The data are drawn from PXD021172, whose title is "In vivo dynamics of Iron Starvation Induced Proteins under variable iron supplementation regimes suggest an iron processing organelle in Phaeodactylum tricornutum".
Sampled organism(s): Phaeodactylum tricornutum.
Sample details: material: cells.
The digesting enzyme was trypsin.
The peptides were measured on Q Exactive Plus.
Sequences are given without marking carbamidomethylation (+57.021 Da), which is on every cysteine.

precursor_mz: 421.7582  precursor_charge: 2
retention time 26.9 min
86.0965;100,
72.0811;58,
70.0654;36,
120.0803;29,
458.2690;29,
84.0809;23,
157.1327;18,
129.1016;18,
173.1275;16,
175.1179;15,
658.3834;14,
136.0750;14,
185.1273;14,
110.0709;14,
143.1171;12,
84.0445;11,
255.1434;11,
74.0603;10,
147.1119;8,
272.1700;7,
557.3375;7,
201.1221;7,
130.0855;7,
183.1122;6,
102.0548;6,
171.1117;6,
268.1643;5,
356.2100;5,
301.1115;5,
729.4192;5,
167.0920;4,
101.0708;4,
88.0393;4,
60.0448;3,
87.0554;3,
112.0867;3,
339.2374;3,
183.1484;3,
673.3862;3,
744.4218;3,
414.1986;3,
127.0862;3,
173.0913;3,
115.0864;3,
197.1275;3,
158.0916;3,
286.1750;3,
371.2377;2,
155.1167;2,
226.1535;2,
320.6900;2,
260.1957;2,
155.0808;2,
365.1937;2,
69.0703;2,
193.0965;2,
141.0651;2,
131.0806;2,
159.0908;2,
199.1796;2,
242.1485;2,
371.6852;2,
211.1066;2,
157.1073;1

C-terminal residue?
That is arginine (R).

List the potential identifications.
LATVSVPR (0.99)

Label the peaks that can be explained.
60.04 imm(S), 70.07 imm(P), 72.08 imm(V), 74.06 imm(T), 86.10 imm(L/I), 112.09 imm(R-NH3), 155.08 internal-AT-H2O, 157.11 y1-H2O, 157.13 a2, 158.09 y1-NH3, 173.09 internal-AT, 173.13 internal-TV-CO, 175.12 y1, 183.11 internal-TV-H2O, 185.13 b2, 197.13 internal-VP, 201.12 internal-TV, 255.14 y2-NH3, 268.16 b3-H2O, 272.17 y2, 286.18 b3, 320.69 y6-H2O++, 356.21 y7-H2O++, 371.24 y3, 458.27 y4, 557.34 y5, 658.38 y6, 729.42 y7